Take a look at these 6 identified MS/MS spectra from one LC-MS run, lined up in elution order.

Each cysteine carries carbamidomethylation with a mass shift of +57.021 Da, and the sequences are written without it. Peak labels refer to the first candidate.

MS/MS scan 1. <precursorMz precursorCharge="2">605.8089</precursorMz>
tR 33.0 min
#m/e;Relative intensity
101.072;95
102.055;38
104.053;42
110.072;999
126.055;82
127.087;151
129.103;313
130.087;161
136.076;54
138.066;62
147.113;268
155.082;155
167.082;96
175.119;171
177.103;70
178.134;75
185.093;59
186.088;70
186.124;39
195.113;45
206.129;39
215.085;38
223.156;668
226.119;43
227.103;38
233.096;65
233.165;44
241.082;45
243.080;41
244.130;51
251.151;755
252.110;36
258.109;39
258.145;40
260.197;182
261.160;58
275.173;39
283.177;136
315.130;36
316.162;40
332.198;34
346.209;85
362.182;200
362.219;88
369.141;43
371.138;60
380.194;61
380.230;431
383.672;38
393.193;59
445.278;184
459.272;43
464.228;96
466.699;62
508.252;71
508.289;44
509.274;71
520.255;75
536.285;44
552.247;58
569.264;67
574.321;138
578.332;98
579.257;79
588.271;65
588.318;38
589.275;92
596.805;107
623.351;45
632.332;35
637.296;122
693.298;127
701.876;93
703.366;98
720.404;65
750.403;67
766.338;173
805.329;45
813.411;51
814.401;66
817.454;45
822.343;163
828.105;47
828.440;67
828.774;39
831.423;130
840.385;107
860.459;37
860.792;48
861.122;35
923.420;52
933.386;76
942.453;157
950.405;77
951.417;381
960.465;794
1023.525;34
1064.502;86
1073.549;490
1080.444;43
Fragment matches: 101.07 imm(Q), 102.06 imm(E), 110.07 imm(H), 129.10 y_1-18, 130.09 y_1-17, 147.11 y_1, 186.09 int GQ, 223.16 a_2, 251.15 b_2, 258.11 int EQ, 260.20 y_2, 315.13 int EGQ, 362.18 b_3-18, 380.19 b_3, 383.67 b_6^2, 445.28 y_4, 508.25 b_4, 574.32 y_5, 596.81 prec-18^2, 637.30 b_5, 703.37 y_6, 766.34 b_6, 813.41 y_7-18, 814.40 y_7-17, 831.42 y_7, 923.42 a_8, 942.45 y_8-18, 951.42 b_8, 960.47 y_8, 1064.50 b_9, 1073.55 y_9
ID: HLEQQ[+0.9840]EGQLK (almost certain)
Mods: deamidation on Q5
Molecular formula: C51H83N15O19
Observed mass: 1209.603 Da

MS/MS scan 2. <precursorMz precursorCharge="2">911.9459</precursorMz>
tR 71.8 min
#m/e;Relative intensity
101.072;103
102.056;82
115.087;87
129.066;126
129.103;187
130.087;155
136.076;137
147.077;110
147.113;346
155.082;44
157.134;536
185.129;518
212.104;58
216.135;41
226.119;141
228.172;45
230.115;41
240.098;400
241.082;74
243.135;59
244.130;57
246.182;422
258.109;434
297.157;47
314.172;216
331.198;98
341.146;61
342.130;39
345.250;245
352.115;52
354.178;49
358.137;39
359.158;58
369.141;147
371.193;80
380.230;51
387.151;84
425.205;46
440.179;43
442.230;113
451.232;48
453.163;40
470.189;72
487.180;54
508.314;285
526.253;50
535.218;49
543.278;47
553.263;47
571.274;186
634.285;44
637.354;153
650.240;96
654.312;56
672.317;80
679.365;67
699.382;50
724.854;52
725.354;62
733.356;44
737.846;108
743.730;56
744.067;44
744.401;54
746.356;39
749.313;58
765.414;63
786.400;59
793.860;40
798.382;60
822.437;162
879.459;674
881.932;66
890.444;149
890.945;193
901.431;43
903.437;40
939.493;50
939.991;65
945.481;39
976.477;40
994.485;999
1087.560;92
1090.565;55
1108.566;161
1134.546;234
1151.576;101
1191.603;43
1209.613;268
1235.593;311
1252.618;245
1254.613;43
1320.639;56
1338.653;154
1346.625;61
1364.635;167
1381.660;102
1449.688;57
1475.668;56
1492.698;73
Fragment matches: 101.07 imm(Q), 102.06 imm(E), 129.10 y_1-18, 130.09 y_1-17, 136.08 imm(Y), 147.11 y_1, 157.13 a_2, 185.13 b_2, 228.17 y_2-18, 230.12 int EQ-28, 240.10 int EQ-18, 243.14 int LE, 246.18 y_2, 258.11 int EQ, 314.17 b_3, 341.15 int QET-18, 345.25 y_3, 358.14 int DGGQ, 359.16 int QET, 369.14 int EQE-18, 371.19 int LEQ, 387.15 int EQE, 425.21 b_4-17, 442.23 b_4, 508.31 y_4, 543.28 a_5, 553.26 b_5-18, 571.27 b_5, 637.35 y_5, 654.31 b_6-18, 672.32 b_6, 746.36 y_13-18^2, 765.41 y_6, 822.44 y_7, 879.46 y_8, 903.44 prec-17^2, 976.48 y_9-18, 994.49 y_9, 1134.55 y_10-17, 1151.58 y_10, 1235.59 y_11-17, 1252.62 y_11, 1364.64 y_12-17, 1381.66 y_12, 1492.70 y_13-17
ID: ALEQETR[+0.9840]DGGQEYVVK (almost certain)
Mods: citrullination on R7
Molecular formula: C77H123N21O30
Observed mass: 1821.877 Da

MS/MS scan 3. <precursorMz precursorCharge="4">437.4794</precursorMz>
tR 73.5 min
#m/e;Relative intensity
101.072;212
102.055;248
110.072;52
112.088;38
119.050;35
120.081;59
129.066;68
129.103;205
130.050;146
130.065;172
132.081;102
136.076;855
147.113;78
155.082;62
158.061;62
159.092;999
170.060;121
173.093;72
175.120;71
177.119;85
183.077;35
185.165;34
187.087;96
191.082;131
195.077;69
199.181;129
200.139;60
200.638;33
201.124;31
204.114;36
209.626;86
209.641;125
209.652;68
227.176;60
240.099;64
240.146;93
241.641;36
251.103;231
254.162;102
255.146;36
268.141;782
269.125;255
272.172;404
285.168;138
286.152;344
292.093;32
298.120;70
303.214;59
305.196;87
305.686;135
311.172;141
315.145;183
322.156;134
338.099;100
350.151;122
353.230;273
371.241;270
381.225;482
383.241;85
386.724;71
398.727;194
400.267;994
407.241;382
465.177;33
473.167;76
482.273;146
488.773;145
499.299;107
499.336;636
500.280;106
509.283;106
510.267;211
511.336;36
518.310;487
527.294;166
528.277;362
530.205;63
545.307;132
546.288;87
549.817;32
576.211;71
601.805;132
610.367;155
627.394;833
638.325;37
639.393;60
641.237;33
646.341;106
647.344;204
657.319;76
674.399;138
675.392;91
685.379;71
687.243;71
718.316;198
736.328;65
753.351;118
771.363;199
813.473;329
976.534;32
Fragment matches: 101.07 imm(Q), 102.06 a_1, 112.09 imm(R-17), 129.10 y_1-18, 136.08 imm(Y), 147.11 y_1, 159.09 imm(W), 200.64 y_3^2, 254.16 int PR, 268.14 b_2-18, 269.13 b_2-17, 286.15 b_2, 303.21 y_2, 305.69 y_5-17^2, 315.15 int WQ, 322.16 int YW-28, 350.15 int YW, 353.23 int VPR, 371.24 a_3, 381.23 b_3-18, 383.24 y_3-17, 398.73 y_6-17^2, 400.27 y_3, 407.24 y_6^2, 465.18 int DYW, 488.77 y_7^2, 499.34 y_4, 500.28 a_4, 510.27 b_4-18, 527.29 int RIEQ, 528.28 b_4, 546.29 y_8^2, 601.81 y_9-17^2, 610.37 y_5-17, 627.39 y_5, 638.33 b_5-18, 753.35 b_6-18, 771.36 b_6, 813.47 y_6, 976.53 y_7
ID: ERIEQDYWQVPRK (almost certain)
Mods: none
Molecular formula: C78H119N23O23
Observed mass: 1745.888 Da

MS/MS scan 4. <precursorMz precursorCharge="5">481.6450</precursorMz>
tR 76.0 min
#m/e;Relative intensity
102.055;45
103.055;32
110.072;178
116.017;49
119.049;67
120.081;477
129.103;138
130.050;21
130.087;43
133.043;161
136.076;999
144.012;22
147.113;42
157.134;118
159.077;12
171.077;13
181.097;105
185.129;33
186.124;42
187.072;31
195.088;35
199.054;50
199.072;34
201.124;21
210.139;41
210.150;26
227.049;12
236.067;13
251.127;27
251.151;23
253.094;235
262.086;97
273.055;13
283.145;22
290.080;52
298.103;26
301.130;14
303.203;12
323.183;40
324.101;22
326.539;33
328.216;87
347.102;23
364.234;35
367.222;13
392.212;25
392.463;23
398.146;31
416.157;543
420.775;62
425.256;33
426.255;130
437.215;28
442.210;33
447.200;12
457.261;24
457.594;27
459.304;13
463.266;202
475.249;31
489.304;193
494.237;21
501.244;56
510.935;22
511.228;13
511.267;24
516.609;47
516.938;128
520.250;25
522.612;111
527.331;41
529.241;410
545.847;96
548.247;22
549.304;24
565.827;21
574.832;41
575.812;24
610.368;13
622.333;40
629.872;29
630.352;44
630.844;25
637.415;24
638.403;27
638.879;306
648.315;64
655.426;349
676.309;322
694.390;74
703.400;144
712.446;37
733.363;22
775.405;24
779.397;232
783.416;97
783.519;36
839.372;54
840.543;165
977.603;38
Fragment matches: 102.06 imm(E), 110.07 imm(H), 120.08 imm(F), 129.10 y_1-18, 130.09 y_1-17, 133.04 imm(C(cam)), 136.08 imm(Y), 147.11 y_1, 159.08 int EG-28, 186.12 int GK, 187.07 int EG, 195.09 int HG, 251.15 int LH, 253.09 b_2, 262.09 int CE-28, 290.08 int CE, 301.13 int HY, 303.20 y_3, 323.18 int HGK, 324.10 int YC, 326.54 y_9^3, 328.22 y_6^2, 347.10 int CEG, 364.23 y_10^3, 398.15 b_3-18, 416.16 b_3, 420.78 y_8^2, 426.26 y_12^3, 437.22 int GELH, 459.30 y_4, 489.30 y_9^2, 501.24 a_4, 511.23 b_4-18, 522.61 y_14^3, 529.24 b_4, 545.85 y_10^2, 610.37 y_11^2, 629.87 y_12-18^2, 638.40 y_6-17, 638.88 y_12^2, 648.32 a_5, 655.43 y_6, 676.31 b_5, 694.39 y_13-18^2, 703.40 y_13^2, 783.42 y_14^2, 783.52 y_7, 839.37 b_6, 840.54 y_8, 977.60 y_9
ID: DHYIFYCEGELHGKPVRGVK (almost certain)
Mods: only the fixed ones
Molecular formula: C109H162N30O30S
Observed mass: 2403.189 Da

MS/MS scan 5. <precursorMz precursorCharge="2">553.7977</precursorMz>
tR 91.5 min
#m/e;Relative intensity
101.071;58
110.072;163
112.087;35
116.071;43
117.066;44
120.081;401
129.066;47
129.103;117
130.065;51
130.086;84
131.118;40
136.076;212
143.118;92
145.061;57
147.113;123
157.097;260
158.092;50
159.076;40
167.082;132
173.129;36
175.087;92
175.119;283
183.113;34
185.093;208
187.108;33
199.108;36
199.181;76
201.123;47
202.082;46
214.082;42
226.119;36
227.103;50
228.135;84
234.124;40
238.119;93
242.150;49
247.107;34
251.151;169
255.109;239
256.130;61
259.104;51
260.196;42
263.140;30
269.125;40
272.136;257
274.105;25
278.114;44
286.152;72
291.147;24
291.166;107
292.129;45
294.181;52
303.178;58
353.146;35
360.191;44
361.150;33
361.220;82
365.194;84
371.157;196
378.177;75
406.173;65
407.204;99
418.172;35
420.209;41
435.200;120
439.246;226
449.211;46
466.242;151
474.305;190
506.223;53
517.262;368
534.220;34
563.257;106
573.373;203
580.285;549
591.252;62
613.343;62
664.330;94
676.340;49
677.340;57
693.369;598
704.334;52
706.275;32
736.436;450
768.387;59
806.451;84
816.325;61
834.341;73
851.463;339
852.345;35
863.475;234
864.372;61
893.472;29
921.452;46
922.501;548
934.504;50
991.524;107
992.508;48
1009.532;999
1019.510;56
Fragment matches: 112.09 imm(R-17), 136.08 imm(Y), 157.10 a_2, 158.09 y_1-17, 167.08 b_2-18, 175.12 y_1, 185.09 b_2, 228.14 a_3, 238.12 b_3-18, 256.13 b_3, 274.11 int SAD, 353.15 b_4-18, 361.22 y_3, 371.16 b_4, 474.31 y_4, 506.22 a_5, 534.22 b_5, 573.37 y_5, 736.44 y_6, 851.46 y_7, 922.50 y_8, 991.52 y_9-18, 992.51 y_9-17, 1009.53 y_9
ID: PSADYVLSVR (almost certain)
Mods: none
Molecular formula: C49H79N13O16
Observed mass: 1105.581 Da

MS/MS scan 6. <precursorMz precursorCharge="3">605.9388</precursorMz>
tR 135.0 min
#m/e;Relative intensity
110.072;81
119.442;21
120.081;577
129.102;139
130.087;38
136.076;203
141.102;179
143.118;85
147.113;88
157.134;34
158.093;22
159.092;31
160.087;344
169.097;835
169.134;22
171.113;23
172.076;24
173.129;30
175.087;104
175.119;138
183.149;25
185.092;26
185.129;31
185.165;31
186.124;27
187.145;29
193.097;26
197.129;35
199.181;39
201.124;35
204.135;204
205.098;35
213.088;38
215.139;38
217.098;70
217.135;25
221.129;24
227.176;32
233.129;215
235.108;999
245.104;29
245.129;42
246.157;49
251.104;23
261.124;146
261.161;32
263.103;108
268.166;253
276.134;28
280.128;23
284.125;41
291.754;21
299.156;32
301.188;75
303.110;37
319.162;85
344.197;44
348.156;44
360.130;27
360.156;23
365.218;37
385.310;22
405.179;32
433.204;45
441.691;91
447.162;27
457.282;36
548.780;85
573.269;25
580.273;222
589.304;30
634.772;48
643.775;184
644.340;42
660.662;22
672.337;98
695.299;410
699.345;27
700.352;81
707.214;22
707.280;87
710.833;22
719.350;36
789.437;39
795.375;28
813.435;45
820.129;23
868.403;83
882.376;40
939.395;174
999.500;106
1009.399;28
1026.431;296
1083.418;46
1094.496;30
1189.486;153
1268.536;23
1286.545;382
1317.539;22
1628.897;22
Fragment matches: 120.08 imm(F), 129.10 y_1-18, 130.09 y_1-17, 136.08 imm(Y), 141.10 int PA-28, 143.12 int AV-28, 147.11 y_1, 159.09 imm(W), 160.09 y_3^2, 169.10 int PA, 169.13 int VP-28, 171.11 int AV, 186.12 y_2-18, 197.13 int VP, 204.14 y_2, 217.14 int FP-28, 233.13 int PY-28, 235.11 a_2, 245.13 int FP, 251.10 int YS, 261.12 int PY, 263.10 b_2, 268.17 int PAV, 319.16 y_3, 348.16 int PYS, 360.16 b_3, 365.22 int PAVP, 405.18 int PYSG, 441.69 y_7^2, 634.77 y_11-18^2, 643.78 y_11^2, 882.38 y_7, 939.40 y_8, 1009.40 y_9-17, 1026.43 y_9, 1189.49 y_10, 1268.54 y_11-18, 1286.55 y_11
ID: DFPAVPYSGWDFN[+0.9840]DGK (highly likely)
Mods: deamidation on N13
Molecular formula: C85H110N18O27
Observed mass: 1814.795 Da

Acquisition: Source organism: Homo sapiens. Sample conditions: material: stimulated saliva; extract: LysC and trypsin digest; method: nano-LC C18 reversed phase, Q Exactive HF, top12 DDA HCD. The protease used was trypsin. The peptide ions were fragmented by HCD.